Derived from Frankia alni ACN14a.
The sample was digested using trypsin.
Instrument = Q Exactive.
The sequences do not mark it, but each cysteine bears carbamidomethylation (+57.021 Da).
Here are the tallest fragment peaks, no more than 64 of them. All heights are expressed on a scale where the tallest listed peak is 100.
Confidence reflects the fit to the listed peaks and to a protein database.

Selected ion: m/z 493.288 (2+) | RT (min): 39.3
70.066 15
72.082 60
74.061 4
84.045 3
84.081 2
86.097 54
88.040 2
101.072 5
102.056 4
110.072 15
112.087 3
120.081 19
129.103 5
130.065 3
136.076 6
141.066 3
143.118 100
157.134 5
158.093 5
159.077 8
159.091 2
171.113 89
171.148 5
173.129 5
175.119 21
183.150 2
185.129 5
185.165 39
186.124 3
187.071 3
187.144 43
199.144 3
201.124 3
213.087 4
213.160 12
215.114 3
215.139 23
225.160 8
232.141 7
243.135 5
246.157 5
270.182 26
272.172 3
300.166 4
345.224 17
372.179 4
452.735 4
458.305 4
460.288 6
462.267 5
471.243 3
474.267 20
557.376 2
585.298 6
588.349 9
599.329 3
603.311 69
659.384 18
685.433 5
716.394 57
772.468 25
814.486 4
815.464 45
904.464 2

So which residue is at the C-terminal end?
R (arginine).

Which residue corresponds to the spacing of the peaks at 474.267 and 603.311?
The spacing of 129.044 matches glutamate (E), whose residue mass is 129.043.

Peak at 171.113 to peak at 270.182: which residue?
The gap amounts to 99.069; the matching residue is valine (V) at residue mass 99.068.

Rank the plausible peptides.
* AVVIEELGR (near certain)

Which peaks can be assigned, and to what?
72.082 (V immonium) | 84.045 (E-H2O immonium) | 86.097 (L/I immonium) | 102.056 (E immonium) | 112.087 (R-NH3 immonium) | 143.118 (a2+) | 158.093 (y1-NH3+) | 171.113 (b2+) | 171.148 (internal VV-CO) | 175.119 (y1+) | 185.165 (internal VI-CO) | 199.144 (internal VV) | 213.160 (internal VI) | 215.114 (y2-NH3+) | 215.139 (internal IE-CO) | 232.141 (y2+) | 243.135 (internal IE) | 270.182 (b3+) | 345.224 (y3+) | 372.179 (internal IEE) | 471.243 (internal VIEE) | 474.267 (y4+) | 585.298 (y5-H2O+) | 603.311 (y5+) | 716.394 (y6+) | 815.464 (y7+)

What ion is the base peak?
The ion a2+ gives the peak at m/z 143.118; it corresponds to the first 2 residues (AV), charge 1+, minus CO.